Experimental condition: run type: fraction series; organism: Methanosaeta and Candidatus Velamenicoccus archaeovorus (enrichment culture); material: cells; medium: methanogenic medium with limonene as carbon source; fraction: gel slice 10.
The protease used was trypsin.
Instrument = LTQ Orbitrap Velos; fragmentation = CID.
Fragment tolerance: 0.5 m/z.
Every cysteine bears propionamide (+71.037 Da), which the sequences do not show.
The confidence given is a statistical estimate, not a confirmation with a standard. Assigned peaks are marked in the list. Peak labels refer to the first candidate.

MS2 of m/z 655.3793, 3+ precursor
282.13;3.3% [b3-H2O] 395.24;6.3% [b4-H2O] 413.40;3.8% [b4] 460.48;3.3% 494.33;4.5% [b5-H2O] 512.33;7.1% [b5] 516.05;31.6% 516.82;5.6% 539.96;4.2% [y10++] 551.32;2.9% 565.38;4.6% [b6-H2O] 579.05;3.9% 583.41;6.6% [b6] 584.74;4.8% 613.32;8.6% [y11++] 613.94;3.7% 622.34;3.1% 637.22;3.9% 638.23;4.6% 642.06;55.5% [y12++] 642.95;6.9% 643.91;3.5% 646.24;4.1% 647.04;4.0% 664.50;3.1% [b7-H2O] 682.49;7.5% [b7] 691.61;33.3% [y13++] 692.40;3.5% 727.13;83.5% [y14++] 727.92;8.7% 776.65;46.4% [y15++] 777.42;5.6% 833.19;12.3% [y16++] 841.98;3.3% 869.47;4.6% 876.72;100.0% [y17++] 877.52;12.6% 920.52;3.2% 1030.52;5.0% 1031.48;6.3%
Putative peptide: LVSLVAVGM[Oxidation]PAEIPAPQKK
Estimated confidence: strong
Alternatives: none in contention
Theoretical neutral mass: 1963.1176 Da | Measured neutral mass: 1963.116 Da